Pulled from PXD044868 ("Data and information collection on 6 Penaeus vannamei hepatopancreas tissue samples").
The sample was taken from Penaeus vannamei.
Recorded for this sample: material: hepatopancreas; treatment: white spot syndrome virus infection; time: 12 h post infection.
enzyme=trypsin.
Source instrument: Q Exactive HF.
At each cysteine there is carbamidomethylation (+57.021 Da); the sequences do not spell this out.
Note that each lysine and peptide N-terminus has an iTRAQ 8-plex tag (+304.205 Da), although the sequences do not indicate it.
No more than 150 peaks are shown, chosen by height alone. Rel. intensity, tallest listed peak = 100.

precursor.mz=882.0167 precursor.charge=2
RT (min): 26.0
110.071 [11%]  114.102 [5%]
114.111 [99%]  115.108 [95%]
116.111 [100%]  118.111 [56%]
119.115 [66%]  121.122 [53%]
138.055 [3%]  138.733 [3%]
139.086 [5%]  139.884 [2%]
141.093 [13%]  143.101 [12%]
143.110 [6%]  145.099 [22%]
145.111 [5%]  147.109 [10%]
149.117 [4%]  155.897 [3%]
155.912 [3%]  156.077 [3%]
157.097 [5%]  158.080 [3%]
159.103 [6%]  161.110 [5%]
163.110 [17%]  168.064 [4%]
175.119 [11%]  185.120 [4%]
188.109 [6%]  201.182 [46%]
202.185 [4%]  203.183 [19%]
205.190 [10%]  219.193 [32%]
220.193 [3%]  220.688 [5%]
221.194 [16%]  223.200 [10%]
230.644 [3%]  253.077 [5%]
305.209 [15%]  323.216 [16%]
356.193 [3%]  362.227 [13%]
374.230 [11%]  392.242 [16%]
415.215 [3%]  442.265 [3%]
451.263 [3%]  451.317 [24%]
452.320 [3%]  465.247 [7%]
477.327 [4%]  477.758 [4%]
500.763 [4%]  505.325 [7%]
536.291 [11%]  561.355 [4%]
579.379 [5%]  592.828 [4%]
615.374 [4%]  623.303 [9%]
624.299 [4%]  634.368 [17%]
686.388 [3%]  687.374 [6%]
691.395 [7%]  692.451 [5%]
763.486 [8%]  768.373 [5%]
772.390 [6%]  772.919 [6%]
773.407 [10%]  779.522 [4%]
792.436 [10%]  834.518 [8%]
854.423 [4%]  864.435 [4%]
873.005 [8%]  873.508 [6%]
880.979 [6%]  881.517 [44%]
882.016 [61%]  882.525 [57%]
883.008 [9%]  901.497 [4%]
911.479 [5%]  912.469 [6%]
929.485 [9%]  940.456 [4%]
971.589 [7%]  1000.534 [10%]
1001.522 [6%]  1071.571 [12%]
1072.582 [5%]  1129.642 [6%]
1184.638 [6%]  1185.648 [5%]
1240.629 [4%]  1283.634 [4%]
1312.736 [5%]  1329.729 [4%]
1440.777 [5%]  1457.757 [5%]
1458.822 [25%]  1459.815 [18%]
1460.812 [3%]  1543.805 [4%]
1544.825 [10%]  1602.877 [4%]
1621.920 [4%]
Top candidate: SIEGTHAALQK
How sure: 99%
Other candidates: n/a
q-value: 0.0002 | Source protein: ER membrane protein complex subunit 4 (C7M84_011929, A0A3R7M8D2) | Location: 111-121 | Measured neutral mass: 1762.019 Da | Residues the ladder does not order: none
Interpreted peaks:
ion	m/z
y1	451.317
y2	579.379
y3	692.451
y4	763.486
y5	834.518
y6	971.589
y8	1129.642
y10^2	686.388
b1	392.242
b2	505.325
b3	634.368
b4	691.395
b5	792.436
b6	929.485
b6^2	465.247
b7	1000.534
b7^2	500.763
b8	1071.571
b8^2	536.291
b9	1184.638
b9^2	592.828
b10	1312.736
b6-18	911.479
a2	477.327
a6	901.497
parent-18^2	873.005
parent^2	882.016
immonium H	110.071
cleaved tag	305.209
tag reporter	114.102
tag reporter	114.111
tag reporter	115.108
tag reporter	116.111
tag reporter	118.111
tag reporter	119.115
tag reporter	121.122
y1 M+1	452.320
parent-18^2 M+1	873.508
parent^2 M+1	882.525
b8 M+1	1072.582
b9 M+1	1185.648